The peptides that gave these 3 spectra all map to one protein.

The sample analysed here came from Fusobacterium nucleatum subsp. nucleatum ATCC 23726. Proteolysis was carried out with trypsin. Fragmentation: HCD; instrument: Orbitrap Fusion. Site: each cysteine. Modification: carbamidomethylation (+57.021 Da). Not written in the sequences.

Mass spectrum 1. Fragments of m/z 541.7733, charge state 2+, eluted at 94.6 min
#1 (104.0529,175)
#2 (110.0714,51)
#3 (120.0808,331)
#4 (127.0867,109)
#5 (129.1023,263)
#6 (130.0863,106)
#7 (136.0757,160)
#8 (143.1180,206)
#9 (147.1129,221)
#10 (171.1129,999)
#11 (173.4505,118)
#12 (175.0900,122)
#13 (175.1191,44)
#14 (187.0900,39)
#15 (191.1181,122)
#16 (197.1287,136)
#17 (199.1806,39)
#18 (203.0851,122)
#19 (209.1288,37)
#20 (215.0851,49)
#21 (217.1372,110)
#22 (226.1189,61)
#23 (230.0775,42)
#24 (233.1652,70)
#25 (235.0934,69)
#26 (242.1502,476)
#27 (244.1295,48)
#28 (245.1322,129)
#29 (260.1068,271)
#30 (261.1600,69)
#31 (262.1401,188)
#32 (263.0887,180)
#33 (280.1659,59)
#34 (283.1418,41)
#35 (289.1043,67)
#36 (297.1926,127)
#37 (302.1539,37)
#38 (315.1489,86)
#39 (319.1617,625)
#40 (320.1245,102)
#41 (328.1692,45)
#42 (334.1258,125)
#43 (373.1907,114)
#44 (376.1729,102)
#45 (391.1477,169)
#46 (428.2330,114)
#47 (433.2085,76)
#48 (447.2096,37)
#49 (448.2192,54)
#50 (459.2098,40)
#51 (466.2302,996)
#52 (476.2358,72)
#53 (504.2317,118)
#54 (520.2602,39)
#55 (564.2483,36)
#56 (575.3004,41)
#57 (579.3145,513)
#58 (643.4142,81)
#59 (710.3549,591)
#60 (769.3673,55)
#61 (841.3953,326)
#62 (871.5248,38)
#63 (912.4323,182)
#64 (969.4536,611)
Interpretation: LGAMMLFGDK (0.99)
Labelled peaks:
- 104.0529: imm. M
- 120.0808: imm. F
- 129.1023: y1-H2O
- 130.0863: y1-NH3
- 143.1180: a2
- 147.1129: y1
- 171.1129: b2
- 175.0900: int. AM-CO
- 203.0851: int. AM
- 217.1372: int. ML-CO
- 233.1652: int. LF-CO
- 235.0934: int. MM-CO
- 242.1502: b3
- 244.1295: y2-H2O
- 245.1322: int. ML
- 260.1068: int. GAM
- 261.1600: int. LF
- 262.1401: y2
- 263.0887: int. MM
- 319.1617: y3
- 320.1245: int. FGD
- 334.1258: int. AMM
- 373.1907: b4
- 376.1729: int. MML
- 391.1477: int. GAMM
- 433.2085: int. LFGD
- 447.2096: int. AMML
- 448.2192: y4-H2O
- 466.2302: y4
- 476.2358: a5
- 504.2317: b5
- 579.3145: y5
- 710.3549: y6
- 841.3953: y7
- 912.4323: y8
- 969.4536: y9

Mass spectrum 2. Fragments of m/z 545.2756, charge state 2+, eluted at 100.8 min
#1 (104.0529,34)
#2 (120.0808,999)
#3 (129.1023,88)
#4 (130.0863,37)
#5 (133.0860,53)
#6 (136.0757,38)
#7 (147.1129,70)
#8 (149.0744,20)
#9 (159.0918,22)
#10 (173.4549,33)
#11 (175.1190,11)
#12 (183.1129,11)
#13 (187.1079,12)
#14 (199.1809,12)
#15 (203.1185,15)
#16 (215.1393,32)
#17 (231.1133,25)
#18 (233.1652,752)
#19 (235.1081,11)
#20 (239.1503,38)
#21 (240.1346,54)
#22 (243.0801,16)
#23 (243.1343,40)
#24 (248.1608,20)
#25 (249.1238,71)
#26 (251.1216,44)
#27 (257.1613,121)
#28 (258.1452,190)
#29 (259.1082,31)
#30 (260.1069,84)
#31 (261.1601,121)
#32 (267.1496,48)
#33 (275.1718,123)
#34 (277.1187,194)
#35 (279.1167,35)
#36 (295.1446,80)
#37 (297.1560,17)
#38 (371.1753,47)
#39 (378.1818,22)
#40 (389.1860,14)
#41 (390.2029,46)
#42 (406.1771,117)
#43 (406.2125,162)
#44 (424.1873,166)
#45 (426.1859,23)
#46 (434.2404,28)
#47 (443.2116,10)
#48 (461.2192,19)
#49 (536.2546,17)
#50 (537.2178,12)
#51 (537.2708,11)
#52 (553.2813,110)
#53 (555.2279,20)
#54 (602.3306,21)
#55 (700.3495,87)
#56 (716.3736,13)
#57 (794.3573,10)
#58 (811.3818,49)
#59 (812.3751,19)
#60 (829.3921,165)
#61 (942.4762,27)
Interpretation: FIEFFMQK (0.99)
Labelled peaks:
- 104.0529: imm. M
- 120.0808: imm. F
- 129.1023: y1-H2O
- 130.0863: y1-NH3
- 147.1129: y1
- 215.1393: int. IE-CO
- 233.1652: a2
- 243.1343: int. IE
- 249.1238: int. EF-CO
- 251.1216: int. FM-CO
- 257.1613: y2-H2O
- 258.1452: y2-NH3
- 259.1082: int. EF-H2O
- 260.1069: int. MQ
- 261.1601: b2
- 267.1496: int. FF-CO
- 275.1718: y2
- 277.1187: int. EF
- 279.1167: int. FM
- 295.1446: int. FF
- 389.1860: y3-NH3
- 390.2029: b3
- 406.1771: int. EFF-H2O
- 406.2125: y3
- 424.1873: int. EFF
- 426.1859: int. FFM
- 536.2546: y4-NH3
- 537.2708: b4
- 553.2813: y4
- 555.2279: int. EFFM
- 700.3495: y5
- 811.3818: y6-H2O
- 829.3921: y6
- 942.4762: y7

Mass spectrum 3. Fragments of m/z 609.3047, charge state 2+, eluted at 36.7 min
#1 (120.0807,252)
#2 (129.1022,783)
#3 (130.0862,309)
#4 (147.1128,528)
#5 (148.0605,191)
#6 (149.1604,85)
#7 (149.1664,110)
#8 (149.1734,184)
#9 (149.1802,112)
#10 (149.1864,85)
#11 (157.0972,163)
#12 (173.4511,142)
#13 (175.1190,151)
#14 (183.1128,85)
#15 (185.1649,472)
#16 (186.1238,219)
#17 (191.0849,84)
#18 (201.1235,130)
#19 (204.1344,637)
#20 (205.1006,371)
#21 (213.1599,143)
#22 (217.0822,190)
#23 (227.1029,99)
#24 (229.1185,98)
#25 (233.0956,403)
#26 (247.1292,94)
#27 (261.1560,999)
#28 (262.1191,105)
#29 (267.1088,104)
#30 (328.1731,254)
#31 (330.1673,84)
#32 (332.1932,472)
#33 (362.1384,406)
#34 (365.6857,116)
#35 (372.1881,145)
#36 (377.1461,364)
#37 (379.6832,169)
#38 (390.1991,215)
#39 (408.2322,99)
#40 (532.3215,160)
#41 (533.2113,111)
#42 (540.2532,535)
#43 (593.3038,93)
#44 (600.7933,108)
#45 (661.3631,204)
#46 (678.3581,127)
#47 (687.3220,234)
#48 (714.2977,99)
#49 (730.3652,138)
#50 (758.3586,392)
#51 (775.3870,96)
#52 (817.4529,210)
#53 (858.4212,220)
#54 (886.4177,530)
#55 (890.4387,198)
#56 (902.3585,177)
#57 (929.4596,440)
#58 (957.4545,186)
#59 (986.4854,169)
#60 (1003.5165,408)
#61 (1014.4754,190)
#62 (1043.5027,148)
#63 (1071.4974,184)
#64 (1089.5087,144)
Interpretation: GGGRPDFAQAGGK (0.99)
Labelled peaks:
- 120.0807: imm. F
- 129.1022: y1-H2O
- 130.0862: y1-NH3
- 147.1128: y1
- 186.1238: y2-H2O
- 204.1344: y2
- 261.1560: y3
- 262.1191: b6-NH3 2+
- 328.1731: b4
- 332.1932: y4
- 379.6832: b8 2+
- 540.2532: b6
- 600.7933: prec-NH3 2+
- 678.3581: y7
- 687.3220: b7
- 730.3652: a8
- 758.3586: b8
- 858.4212: a9
- 886.4177: b9
- 890.4387: y9
- 929.4596: a10
- 957.4545: b10
- 986.4854: a11
- 1014.4754: b11
- 1043.5027: a12
- 1071.4974: b12

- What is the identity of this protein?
  Alanine--tRNA ligase (alaS, Q8RFJ8).

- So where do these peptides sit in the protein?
  FIEFFMQK (11-18), LGAMMLFGDK (631-640), GGGRPDFAQAGGK (834-846).

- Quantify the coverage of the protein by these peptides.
  31 out of 867 residues (4%).